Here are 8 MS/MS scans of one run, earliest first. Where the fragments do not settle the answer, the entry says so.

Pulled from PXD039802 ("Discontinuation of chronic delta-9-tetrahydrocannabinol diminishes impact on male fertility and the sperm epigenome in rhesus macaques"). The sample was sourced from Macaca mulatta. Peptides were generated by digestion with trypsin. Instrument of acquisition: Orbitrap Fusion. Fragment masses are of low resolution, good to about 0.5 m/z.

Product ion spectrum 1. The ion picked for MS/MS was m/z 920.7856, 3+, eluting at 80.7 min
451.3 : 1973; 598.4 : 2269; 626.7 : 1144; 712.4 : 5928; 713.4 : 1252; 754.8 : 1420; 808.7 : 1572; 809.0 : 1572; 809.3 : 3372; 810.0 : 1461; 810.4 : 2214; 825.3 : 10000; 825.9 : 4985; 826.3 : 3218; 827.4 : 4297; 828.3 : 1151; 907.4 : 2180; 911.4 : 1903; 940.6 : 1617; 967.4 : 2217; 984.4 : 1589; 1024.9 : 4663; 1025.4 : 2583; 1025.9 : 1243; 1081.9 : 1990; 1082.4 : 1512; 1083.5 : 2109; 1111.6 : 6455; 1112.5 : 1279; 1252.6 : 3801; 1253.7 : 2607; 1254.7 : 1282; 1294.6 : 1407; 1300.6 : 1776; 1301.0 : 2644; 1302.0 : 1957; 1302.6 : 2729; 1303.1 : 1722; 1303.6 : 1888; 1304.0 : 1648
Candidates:
1) (tmtpro)-RC(cam)ESFVFSGC(cam)DGNLN(deam)NFK(tmtpro) (more likely than not, 80%)
2) (tmtpro)-RC(cam)ESFVFSGC(cam)DGNLNN(deam)FK(tmtpro) (less likely, 5%)
Explained peaks (top candidate):
451.3 : 1973 (y1); 598.4 : 2269 (y2); 626.7 : 1144 (unknown); 712.4 : 5928 (y3); 713.4 : 1252 (y3 iso1); 754.8 : 1420 (unknown); 808.7 : 1572 (unknown); 809.0 : 1572 (unknown); 809.3 : 3372 (unknown); 810.0 : 1461 (unknown); 810.4 : 2214 (unknown); 825.3 : 10000 (b11(2+)); 825.9 : 4985 (unknown); 826.3 : 3218 (unknown); 827.4 : 4297 (y4); 828.3 : 1151 (y4 iso1); 907.4 : 2180 (unknown); 911.4 : 1903 (b13(2+)); 940.6 : 1617 (y5); 967.4 : 2217 (b14(2+) or b5-NH3); 984.4 : 1589 (b5); 1024.9 : 4663 (b15(2+)); 1025.4 : 2583 (unknown); 1025.9 : 1243 (unknown); 1081.9 : 1990 (b16(2+)); 1082.4 : 1512 (unknown); 1083.5 : 2109 (b6); 1111.6 : 6455 (y7); 1112.5 : 1279 (y7 iso1); 1252.6 : 3801 (unknown); 1253.7 : 2607 (unknown); 1254.7 : 1282 (unknown); 1294.6 : 1407 (unknown); 1300.6 : 1776 (b8-NH3); 1301.0 : 2644 (unknown); 1302.0 : 1957 (unknown); 1302.6 : 2729 (unknown); 1303.1 : 1722 (unknown); 1303.6 : 1888 (unknown); 1304.0 : 1648 (unknown)

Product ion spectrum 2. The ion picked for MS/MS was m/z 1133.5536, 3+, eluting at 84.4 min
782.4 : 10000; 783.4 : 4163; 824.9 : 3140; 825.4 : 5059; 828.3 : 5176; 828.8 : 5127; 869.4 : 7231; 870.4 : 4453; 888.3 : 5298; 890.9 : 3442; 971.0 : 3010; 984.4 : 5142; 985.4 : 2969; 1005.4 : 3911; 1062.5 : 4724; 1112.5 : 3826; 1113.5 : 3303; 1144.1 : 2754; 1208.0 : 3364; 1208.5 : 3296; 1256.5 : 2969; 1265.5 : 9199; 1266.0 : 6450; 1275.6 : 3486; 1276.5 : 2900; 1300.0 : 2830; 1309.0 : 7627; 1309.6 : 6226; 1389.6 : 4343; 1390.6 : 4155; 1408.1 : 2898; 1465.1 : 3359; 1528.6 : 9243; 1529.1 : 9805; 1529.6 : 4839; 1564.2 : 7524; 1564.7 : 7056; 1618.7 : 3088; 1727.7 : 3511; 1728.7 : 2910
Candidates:
1) (tmtpro)-FHLGEPEASTQ(deam)FMTQNYQDSPTLQAPR (about even, 60%)
Explained peaks:
782.4 : 10000 (y7); 783.4 : 4163 (y7 iso1); 824.9 : 3140 (unknown); 825.4 : 5059 (b12(2+)); 828.3 : 5176 (unknown); 828.8 : 5127 (unknown); 869.4 : 7231 (y8); 870.4 : 4453 (y8 iso1); 888.3 : 5298 (b5); 890.9 : 3442 (b13(2+)); 971.0 : 3010 (unknown); 984.4 : 5142 (y9); 985.4 : 2969 (unknown); 1005.4 : 3911 (b15(2+)); 1062.5 : 4724 (b16(2+)); 1112.5 : 3826 (y10); 1113.5 : 3303 (y10 iso1); 1144.1 : 2754 (b17(2+)); 1208.0 : 3364 (unknown); 1208.5 : 3296 (b18(2+)); 1256.5 : 2969 (y22(2+) or b19-H2O(2+)); 1265.5 : 9199 (b19(2+)); 1266.0 : 6450 (unknown); 1275.6 : 3486 (y11); 1276.5 : 2900 (y11 iso1); 1300.0 : 2830 (b20-H2O(2+)); 1309.0 : 7627 (b20(2+)); 1309.6 : 6226 (unknown); 1389.6 : 4343 (y12); 1390.6 : 4155 (y12 iso1); 1408.1 : 2898 (b22(2+)); 1465.1 : 3359 (b23(2+) or y26-H2O(2+)); 1528.6 : 9243 (unknown); 1529.1 : 9805 (b24(2+)); 1529.6 : 4839 (unknown); 1564.2 : 7524 (b25(2+)); 1564.7 : 7056 (unknown); 1618.7 : 3088 (y14); 1727.7 : 3511 (unknown); 1728.7 : 2910 (unknown)

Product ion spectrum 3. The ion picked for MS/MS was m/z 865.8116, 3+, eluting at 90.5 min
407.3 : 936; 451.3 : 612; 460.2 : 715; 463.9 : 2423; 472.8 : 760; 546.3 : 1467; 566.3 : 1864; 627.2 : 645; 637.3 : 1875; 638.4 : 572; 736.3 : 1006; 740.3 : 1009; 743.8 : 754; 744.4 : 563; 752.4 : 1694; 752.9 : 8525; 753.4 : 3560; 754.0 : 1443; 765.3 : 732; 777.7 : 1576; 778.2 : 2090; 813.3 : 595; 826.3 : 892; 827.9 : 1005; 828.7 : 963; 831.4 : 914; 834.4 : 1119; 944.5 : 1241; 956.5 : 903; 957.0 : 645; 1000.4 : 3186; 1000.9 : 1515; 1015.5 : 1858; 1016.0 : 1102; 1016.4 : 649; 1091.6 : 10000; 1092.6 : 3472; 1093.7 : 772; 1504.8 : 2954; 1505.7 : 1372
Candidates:
1) (tmtpro)-AAPSVTLFPPSSEELQAN(deam)K(tmtpro) (highly likely, 90%)
Explained peaks:
407.3 : 936 (unknown); 451.3 : 612 (y1); 460.2 : 715 (unknown); 463.9 : 2423 (unknown); 472.8 : 760 (b7(2+)); 546.3 : 1467 (b8(2+)); 566.3 : 1864 (y2); 627.2 : 645 (unknown); 637.3 : 1875 (y3); 638.4 : 572 (y3 iso1); 736.3 : 1006 (unknown); 740.3 : 1009 (unknown); 743.8 : 754 (y11-H2O(2+)); 744.4 : 563 (unknown); 752.4 : 1694 (unknown); 752.9 : 8525 (y11(2+)); 753.4 : 3560 (unknown); 754.0 : 1443 (unknown); 765.3 : 732 (y4); 777.7 : 1576 (unknown); 778.2 : 2090 (unknown); 813.3 : 595 (unknown); 826.3 : 892 (y12(2+)); 827.9 : 1005 (unknown); 828.7 : 963 (unknown); 831.4 : 914 (b6); 834.4 : 1119 (unknown); 944.5 : 1241 (b7); 956.5 : 903 (unknown); 957.0 : 645 (unknown); 1000.4 : 3186 (unknown); 1000.9 : 1515 (unknown); 1015.5 : 1858 (b17(2+)); 1016.0 : 1102 (unknown); 1016.4 : 649 (unknown); 1091.6 : 10000 (b8); 1092.6 : 3472 (b8 iso1); 1093.7 : 772 (unknown); 1504.8 : 2954 (y11); 1505.7 : 1372 (y11 iso1)

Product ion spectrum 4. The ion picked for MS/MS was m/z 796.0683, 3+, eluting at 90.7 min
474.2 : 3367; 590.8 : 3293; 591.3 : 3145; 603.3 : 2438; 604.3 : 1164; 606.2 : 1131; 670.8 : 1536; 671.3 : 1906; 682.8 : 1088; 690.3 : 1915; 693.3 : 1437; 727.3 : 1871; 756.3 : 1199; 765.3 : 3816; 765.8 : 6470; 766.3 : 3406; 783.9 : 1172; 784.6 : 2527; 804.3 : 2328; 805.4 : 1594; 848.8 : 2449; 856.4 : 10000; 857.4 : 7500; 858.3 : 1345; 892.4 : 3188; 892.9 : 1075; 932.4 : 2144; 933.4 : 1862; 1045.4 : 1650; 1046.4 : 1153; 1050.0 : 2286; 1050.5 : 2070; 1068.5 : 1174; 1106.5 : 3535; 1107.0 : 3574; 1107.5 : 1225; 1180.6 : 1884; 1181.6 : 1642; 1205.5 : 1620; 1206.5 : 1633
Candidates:
1) (tmtpro)-EATSYPNLC(cam)LQNSEWLR as its M+1 isotope (about even, 55%)
2) (tmtpro)-EATSYPNLC(cam)LQN(deam)SEWLR (less likely, 25%)
3) (tmtpro)-EATSYPN(deam)LC(cam)LQNSEWLR (less likely, 10%)
4) (tmtpro)-EATSYPNLC(cam)LQ(deam)NSEWLR (less likely, 5%)
Explained peaks (top candidate):
474.2 : 3367 (y3); 590.8 : 3293 (b8(2+)); 591.3 : 3145 (unknown); 603.3 : 2438 (y4); 604.3 : 1164 (y4 iso1); 606.2 : 1131 (b3); 670.8 : 1536 (unknown); 671.3 : 1906 (b9(2+)); 682.8 : 1088 (unknown); 690.3 : 1915 (y5); 693.3 : 1437 (b4); 727.3 : 1871 (b10(2+)); 756.3 : 1199 (y12-H2O(2+)); 765.3 : 3816 (unknown); 765.8 : 6470 (y12(2+)); 766.3 : 3406 (unknown); 783.9 : 1172 (unknown); 784.6 : 2527 (unknown); 804.3 : 2328 (y6); 805.4 : 1594 (unknown); 848.8 : 2449 (b12(2+)); 856.4 : 10000 (b5); 857.4 : 7500 (unknown); 858.3 : 1345 (unknown); 892.4 : 3188 (b13(2+)); 892.9 : 1075 (unknown); 932.4 : 2144 (y7); 933.4 : 1862 (unknown); 1045.4 : 1650 (y8); 1046.4 : 1153 (y8 iso1); 1050.0 : 2286 (b15(2+)); 1050.5 : 2070 (b7-NH3); 1068.5 : 1174 (unknown); 1106.5 : 3535 (b16(2+)); 1107.0 : 3574 (unknown); 1107.5 : 1225 (unknown); 1180.6 : 1884 (b8); 1181.6 : 1642 (b8 iso1); 1205.5 : 1620 (y9); 1206.5 : 1633 (unknown)

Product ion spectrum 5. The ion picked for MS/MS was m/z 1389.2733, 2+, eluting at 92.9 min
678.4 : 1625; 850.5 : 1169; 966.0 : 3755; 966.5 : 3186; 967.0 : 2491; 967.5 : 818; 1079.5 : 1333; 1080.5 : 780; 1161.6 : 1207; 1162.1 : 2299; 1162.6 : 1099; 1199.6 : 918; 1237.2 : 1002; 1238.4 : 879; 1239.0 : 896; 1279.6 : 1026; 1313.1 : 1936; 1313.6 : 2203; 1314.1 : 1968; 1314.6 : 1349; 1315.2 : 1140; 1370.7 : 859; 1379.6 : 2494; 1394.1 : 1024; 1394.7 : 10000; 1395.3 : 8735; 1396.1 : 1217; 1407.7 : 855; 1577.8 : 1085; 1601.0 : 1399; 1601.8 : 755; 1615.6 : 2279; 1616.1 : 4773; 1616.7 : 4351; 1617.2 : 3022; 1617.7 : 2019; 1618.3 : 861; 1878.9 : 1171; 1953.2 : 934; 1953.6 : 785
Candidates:
1) (tmtpro)-VPVAVQGEDAVQSLTQGDGVAK(tmtpro) as its M+1 isotope (highly likely, 90%)
Explained peaks:
678.4 : 1625 (y4); 850.5 : 1169 (y6); 966.0 : 3755 (unknown); 966.5 : 3186 (unknown); 967.0 : 2491 (unknown); 967.5 : 818 (unknown); 1079.5 : 1333 (y8); 1080.5 : 780 (y8 iso1); 1161.6 : 1207 (unknown); 1162.1 : 2299 (unknown); 1162.6 : 1099 (unknown); 1199.6 : 918 (b9); 1237.2 : 1002 (unknown); 1238.4 : 879 (unknown); 1239.0 : 896 (unknown); 1279.6 : 1026 (y10); 1313.1 : 1936 (unknown); 1313.6 : 2203 (unknown); 1314.1 : 1968 (unknown); 1314.6 : 1349 (unknown); 1315.2 : 1140 (unknown); 1370.7 : 859 (unknown); 1379.6 : 2494 (precursor-H2O(2+)); 1394.1 : 1024 (unknown); 1394.7 : 10000 (unknown); 1395.3 : 8735 (unknown); 1396.1 : 1217 (unknown); 1407.7 : 855 (y11); 1577.8 : 1085 (y13); 1601.0 : 1399 (unknown); 1601.8 : 755 (unknown); 1615.6 : 2279 (unknown); 1616.1 : 4773 (unknown); 1616.7 : 4351 (unknown); 1617.2 : 3022 (unknown); 1617.7 : 2019 (unknown); 1618.3 : 861 (unknown); 1878.9 : 1171 (y16); 1953.2 : 934 (unknown); 1953.6 : 785 (unknown)

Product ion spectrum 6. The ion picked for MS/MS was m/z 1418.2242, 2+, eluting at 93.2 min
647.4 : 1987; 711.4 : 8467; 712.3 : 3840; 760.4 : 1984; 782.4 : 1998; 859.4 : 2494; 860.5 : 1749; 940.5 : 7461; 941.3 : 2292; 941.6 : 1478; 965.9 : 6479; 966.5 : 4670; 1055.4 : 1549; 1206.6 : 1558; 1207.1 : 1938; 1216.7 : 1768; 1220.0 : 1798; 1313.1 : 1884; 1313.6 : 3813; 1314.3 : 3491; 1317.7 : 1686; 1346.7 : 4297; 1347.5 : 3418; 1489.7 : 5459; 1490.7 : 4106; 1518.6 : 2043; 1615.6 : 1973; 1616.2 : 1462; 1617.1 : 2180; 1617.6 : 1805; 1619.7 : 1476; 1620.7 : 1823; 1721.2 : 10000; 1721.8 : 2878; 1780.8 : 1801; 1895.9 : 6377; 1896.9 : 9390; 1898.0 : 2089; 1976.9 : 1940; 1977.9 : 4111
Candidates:
1) (tmtpro)-GQ(deam)GVLVGNWTGDYQDGTAPYK(tmtpro) (highly likely, 90%)
Explained peaks:
647.4 : 1987 (b4); 711.4 : 8467 (y3); 712.3 : 3840 (y3 iso1); 760.4 : 1984 (b5); 782.4 : 1998 (y4); 859.4 : 2494 (b6); 860.5 : 1749 (b6 iso1); 940.5 : 7461 (y6); 941.3 : 2292 (unknown); 941.6 : 1478 (unknown); 965.9 : 6479 (unknown); 966.5 : 4670 (unknown); 1055.4 : 1549 (y7); 1206.6 : 1558 (unknown); 1207.1 : 1938 (unknown); 1216.7 : 1768 (b9); 1220.0 : 1798 (unknown); 1313.1 : 1884 (unknown); 1313.6 : 3813 (unknown); 1314.3 : 3491 (unknown); 1317.7 : 1686 (b10); 1346.7 : 4297 (y9); 1347.5 : 3418 (y9 iso1); 1489.7 : 5459 (b12); 1490.7 : 4106 (b12 iso1); 1518.6 : 2043 (y11); 1615.6 : 1973 (unknown); 1616.2 : 1462 (unknown); 1617.1 : 2180 (unknown); 1617.6 : 1805 (unknown); 1619.7 : 1476 (y12); 1620.7 : 1823 (y12 iso1); 1721.2 : 10000 (unknown); 1721.8 : 2878 (unknown); 1780.8 : 1801 (b14); 1895.9 : 6377 (b15); 1896.9 : 9390 (unknown); 1898.0 : 2089 (unknown); 1976.9 : 1940 (y15); 1977.9 : 4111 (unknown)

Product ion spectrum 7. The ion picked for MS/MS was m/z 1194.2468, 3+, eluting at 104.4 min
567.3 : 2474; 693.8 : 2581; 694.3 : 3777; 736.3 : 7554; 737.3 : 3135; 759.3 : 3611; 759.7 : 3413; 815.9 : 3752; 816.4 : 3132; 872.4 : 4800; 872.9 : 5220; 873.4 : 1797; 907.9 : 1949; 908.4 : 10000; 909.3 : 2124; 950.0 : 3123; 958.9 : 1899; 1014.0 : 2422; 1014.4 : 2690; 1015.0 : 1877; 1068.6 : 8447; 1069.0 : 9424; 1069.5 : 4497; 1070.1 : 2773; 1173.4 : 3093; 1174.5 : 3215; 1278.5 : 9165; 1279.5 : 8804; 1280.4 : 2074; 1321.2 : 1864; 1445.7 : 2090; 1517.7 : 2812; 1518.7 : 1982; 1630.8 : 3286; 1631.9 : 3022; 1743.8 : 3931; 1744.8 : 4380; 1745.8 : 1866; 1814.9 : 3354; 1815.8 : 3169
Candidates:
1) (tmtpro)-VYPGQQYTYLLLATEEQSPGEGDSNC(cam)VTR as its M+1 isotope (highly likely, 85%)
Explained peaks:
567.3 : 2474 (b2); 693.8 : 2581 (unknown); 694.3 : 3777 (unknown); 736.3 : 7554 (y6); 737.3 : 3135 (y6 iso1); 759.3 : 3611 (b10(2+) or y14-H2O(2+)); 759.7 : 3413 (unknown); 815.9 : 3752 (unknown); 816.4 : 3132 (unknown); 872.4 : 4800 (unknown); 872.9 : 5220 (unknown); 873.4 : 1797 (unknown); 907.9 : 1949 (b13(2+)); 908.4 : 10000 (y8); 909.3 : 2124 (y8 iso1); 950.0 : 3123 (unknown); 958.9 : 1899 (b14(2+)); 1014.0 : 2422 (b15-H2O(2+)); 1014.4 : 2690 (unknown); 1015.0 : 1877 (unknown); 1068.6 : 8447 (unknown); 1069.0 : 9424 (unknown); 1069.5 : 4497 (unknown); 1070.1 : 2773 (unknown); 1173.4 : 3093 (unknown); 1174.5 : 3215 (y11-NH3); 1278.5 : 9165 (y12); 1279.5 : 8804 (y12 iso1); 1280.4 : 2074 (unknown); 1321.2 : 1864 (unknown); 1445.7 : 2090 (unknown); 1517.7 : 2812 (b10); 1518.7 : 1982 (b10 iso1); 1630.8 : 3286 (b11); 1631.9 : 3022 (b11 iso1); 1743.8 : 3931 (b12); 1744.8 : 4380 (b12 iso1); 1745.8 : 1866 (unknown); 1814.9 : 3354 (b13); 1815.8 : 3169 (b13 iso1)

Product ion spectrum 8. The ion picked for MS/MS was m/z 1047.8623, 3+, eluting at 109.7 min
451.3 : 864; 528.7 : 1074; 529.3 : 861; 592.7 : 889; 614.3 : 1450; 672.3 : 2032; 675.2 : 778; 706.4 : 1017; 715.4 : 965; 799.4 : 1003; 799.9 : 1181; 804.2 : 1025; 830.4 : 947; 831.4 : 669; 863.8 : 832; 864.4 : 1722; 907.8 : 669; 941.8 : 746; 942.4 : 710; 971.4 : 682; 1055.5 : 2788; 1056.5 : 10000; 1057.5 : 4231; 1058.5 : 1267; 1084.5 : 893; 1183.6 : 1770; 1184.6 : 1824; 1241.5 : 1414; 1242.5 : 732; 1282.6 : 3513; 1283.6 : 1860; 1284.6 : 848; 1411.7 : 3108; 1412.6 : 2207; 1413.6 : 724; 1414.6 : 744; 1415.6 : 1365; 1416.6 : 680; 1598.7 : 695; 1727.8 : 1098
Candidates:
1) (tmtpro)-GFYPSDIVVEWESSGQPEN(deam)TYK(tmtpro) (almost certain, 98%)
Explained peaks:
451.3 : 864 (y1); 528.7 : 1074 (y6(2+)); 529.3 : 861 (unknown); 592.7 : 889 (y7(2+)); 614.3 : 1450 (y2); 672.3 : 2032 (b3); 675.2 : 778 (unknown); 706.4 : 1017 (b10(2+)); 715.4 : 965 (y3); 799.4 : 1003 (unknown); 799.9 : 1181 (b11(2+)); 804.2 : 1025 (unknown); 830.4 : 947 (y4); 831.4 : 669 (unknown); 863.8 : 832 (unknown); 864.4 : 1722 (b12(2+)); 907.8 : 669 (b13(2+)); 941.8 : 746 (b14-H2O(2+)); 942.4 : 710 (unknown); 971.4 : 682 (b6); 1055.5 : 2788 (unknown); 1056.5 : 10000 (y6); 1057.5 : 4231 (y6 iso1); 1058.5 : 1267 (unknown); 1084.5 : 893 (b7); 1183.6 : 1770 (b8); 1184.6 : 1824 (y7); 1241.5 : 1414 (y8); 1242.5 : 732 (y8 iso1); 1282.6 : 3513 (b9); 1283.6 : 1860 (b9 iso1); 1284.6 : 848 (unknown); 1411.7 : 3108 (b10); 1412.6 : 2207 (b10 iso1); 1413.6 : 724 (unknown); 1414.6 : 744 (unknown); 1415.6 : 1365 (y10); 1416.6 : 680 (y10 iso1); 1598.7 : 695 (unknown); 1727.8 : 1098 (unknown)